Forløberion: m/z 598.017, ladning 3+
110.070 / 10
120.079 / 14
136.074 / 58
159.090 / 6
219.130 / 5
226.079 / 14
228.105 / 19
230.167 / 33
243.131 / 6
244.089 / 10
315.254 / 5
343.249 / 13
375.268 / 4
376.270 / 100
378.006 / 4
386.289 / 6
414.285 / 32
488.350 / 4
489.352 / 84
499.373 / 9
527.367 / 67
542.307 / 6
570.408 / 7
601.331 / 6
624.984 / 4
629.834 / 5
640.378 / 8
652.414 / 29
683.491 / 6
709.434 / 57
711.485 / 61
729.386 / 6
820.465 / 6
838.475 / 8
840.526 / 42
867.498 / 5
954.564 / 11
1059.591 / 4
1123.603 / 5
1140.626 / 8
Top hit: [TMT6plex]-LALALENEGYIK[TMT6plex] [very high, 99%]
Modified residues: a TMT 6/10/11-plex tag on the N-terminus and a TMT 6/10/11-plex tag on K12
Elemental formula: C77[13C]8H140N16[15N]2O23
Theoretical neutral mass: 1791.0548 Da
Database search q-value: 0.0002
Residues the ladder does not order: A4-L5
Peak assignments: 136.074 (Y immonium) | 226.079 (int(EN-H2O)) | 230.167 (cleaved tag) | 243.131 (int(LE)) | 244.089 (int(EN)) | 315.254 (a_1) | 343.249 (b_1) | 376.270 (y_1) | 386.289 (a_2) | 414.285 (b_2) | 489.352 (y_2) | 499.373 (a_3) | 527.367 (b_3) | 652.414 (y_3) | 683.491 (a_5) | 709.434 (y_4) | 711.485 (b_5) | 820.465 (y_5-H2O) | 838.475 (y_5) | 840.526 (b_6) | 954.564 (b_7) | 1123.603 (b_9-NH3) | 1140.626 (b_9)

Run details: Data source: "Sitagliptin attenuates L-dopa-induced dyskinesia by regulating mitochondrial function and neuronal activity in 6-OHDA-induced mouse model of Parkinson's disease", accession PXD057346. The analysed material came from Mus musculus. Experimental condition: run type: fraction series; material: striatum; mixed conditions: vehicle + L-dopa and sitagliptin + L-dopa; fraction: fraction 09. The proteins underwent trypsin digestion. Measured on Orbitrap Exploris 240 (HCD).